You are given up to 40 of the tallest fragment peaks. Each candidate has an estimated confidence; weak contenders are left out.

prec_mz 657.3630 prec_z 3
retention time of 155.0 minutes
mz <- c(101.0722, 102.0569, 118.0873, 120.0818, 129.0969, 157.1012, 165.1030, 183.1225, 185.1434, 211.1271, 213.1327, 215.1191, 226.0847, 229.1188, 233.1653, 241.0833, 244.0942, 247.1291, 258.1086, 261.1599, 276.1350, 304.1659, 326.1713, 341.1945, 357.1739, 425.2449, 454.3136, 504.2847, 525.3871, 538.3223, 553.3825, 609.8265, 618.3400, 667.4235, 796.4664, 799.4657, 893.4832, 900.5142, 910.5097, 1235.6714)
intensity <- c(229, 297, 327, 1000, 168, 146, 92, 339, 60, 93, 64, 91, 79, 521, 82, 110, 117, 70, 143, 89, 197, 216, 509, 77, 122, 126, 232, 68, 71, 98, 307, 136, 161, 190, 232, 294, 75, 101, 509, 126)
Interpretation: RLALVNENPLDVLFQEV via the M+1 peak (toss-up); or RLALVNENPLDVNFKEV (long shot)
Different peptides fit this precursor.
Observed mass: 1969.067 Da (M+1 peak)
Fragment annotation (first sequence): y1 = 118.0873, y2 = 247.1291, b4 = 454.3136, b5 = 553.3825, b6 = 667.4235, b7 = 796.4664, b8 = 910.5097, b9^2 = 504.2847, b11 = 1235.6714, b11^2 = 618.3400, y2-H2O = 229.1188, y3-H2O = 357.1739, b8-NH3 = 893.4832, b11-NH3^2 = 609.8265, a5 = 525.3871, LF-CO internal = 233.1653, NE internal = 244.0942, QE internal = 258.1086, LF internal = 261.1599, FQ internal = 276.1350, PLD internal = 326.1713, PLDVL internal = 538.3223, Q immonium = 101.0722, F immonium = 120.0818

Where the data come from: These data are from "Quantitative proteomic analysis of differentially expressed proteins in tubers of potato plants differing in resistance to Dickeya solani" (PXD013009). Source organism: Solanum tuberosum. The study compares tuber proteomes of potato cultivars and diploid Solanum hybrid clones that are highly resistant or susceptible to the soft-rot bacterium Dickeya solani. Tubers were wounded and inoculated with bacteria, mock-inoculated with water, or left intact, and sampled 8 hours later for label-free proteomics. Recorded for this sample: material: tuber tissue. Protein digestion was performed with trypsin. Spectrometer: Q Exactive.